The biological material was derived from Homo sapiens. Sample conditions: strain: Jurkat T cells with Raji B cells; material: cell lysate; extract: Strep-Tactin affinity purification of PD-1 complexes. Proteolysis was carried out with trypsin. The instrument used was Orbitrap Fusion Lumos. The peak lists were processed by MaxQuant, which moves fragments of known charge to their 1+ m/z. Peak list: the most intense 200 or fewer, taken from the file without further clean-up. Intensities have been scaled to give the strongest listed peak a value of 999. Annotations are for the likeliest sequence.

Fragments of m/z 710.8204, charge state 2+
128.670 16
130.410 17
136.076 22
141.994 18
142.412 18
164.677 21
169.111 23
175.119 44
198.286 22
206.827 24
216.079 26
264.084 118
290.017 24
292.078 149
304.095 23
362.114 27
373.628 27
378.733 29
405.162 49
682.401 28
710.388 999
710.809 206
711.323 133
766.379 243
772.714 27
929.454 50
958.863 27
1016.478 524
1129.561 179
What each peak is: 175.12 = y(1) | 766.38 = y(7) | 929.45 = y(8) | 1016.48 = y(9) | 1129.56 = y(10) | 292.08 = b(2) | 405.16 = b(3) | 264.08 = a(2) | 136.08 = imm Y
Proposed peptide: C[Carbamidomethyl]MISYGGADYKR (high, 90%)
Mods: carbamidomethylation on C1
Precursor error: -0.9 ppm
Backbone bonds with an ion: 5 of 11
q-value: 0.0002
Protein: Programmed cell death 1 ligand 1 (CD274, Q9NZQ7)
Residues: 114-125
Measured neutral mass: 1419.626 Da